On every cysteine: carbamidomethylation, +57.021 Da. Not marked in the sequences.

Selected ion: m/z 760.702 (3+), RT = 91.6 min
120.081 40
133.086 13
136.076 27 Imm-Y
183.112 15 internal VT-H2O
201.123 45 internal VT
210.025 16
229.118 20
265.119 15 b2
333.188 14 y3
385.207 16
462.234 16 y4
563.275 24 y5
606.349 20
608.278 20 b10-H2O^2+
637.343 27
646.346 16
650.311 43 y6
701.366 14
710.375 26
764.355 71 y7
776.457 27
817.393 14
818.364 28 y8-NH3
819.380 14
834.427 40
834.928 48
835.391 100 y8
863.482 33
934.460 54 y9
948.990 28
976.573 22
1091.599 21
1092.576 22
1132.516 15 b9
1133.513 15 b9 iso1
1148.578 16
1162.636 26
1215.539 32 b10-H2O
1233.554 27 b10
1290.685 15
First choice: YTQVW[Oxidation]SHDVTIVANSTEASR (55%); or YTQVWSH[Oxidation]DVTIVANSTEASR (15%); or something else (30%)
The peaks do not settle the modification site.
Precursor neutral mass: 2279.084 Da

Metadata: Digestion of the proteins employed trypsin. Peptides were fragmented with HCD and the spectra were recorded on Orbitrap Fusion.